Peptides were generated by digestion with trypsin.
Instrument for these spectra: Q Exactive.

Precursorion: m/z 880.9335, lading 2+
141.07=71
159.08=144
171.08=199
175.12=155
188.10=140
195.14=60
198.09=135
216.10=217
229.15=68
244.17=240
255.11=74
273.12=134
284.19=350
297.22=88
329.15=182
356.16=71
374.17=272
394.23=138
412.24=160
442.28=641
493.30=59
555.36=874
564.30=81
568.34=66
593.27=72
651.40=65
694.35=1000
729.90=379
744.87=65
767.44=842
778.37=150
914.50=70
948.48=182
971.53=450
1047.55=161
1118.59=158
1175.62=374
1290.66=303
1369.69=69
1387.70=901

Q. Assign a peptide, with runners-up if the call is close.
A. GTNTPDGFGFPDLPLGR
Chance of being right: 99%

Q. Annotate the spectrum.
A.
m/z 175.12: y1 +R
m/z 442.28: y4 +PLG
m/z 555.36: y5 +L
m/z 767.44: y7 +PD
m/z 914.50: y8 +F
m/z 971.53: y9 +G
m/z 1118.59: y10 +F
m/z 1175.62: y11 +G
m/z 1290.66: y12 +D
m/z 1387.70: y13 +P
m/z 694.35: y13^2+
m/z 744.87: y14^2+ +T
m/z 159.08: b2 +GT
m/z 273.12: b3 +N
m/z 374.17: b4 +T
m/z 1369.69: y13-18
m/z 141.07: b2-18
m/z 255.11: b3-18
m/z 356.16: b4-18
m/z 188.10: int(TN-28)
m/z 198.09: int(TN-18)
m/z 216.10: int(TN)

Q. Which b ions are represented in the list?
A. b2, b3 and b4.

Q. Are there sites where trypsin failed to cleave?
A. No missed sites.

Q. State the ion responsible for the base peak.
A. m/z 694.35: y13^2+, the last 13 residues (PDGFGFPDLPLGR), charge 2+.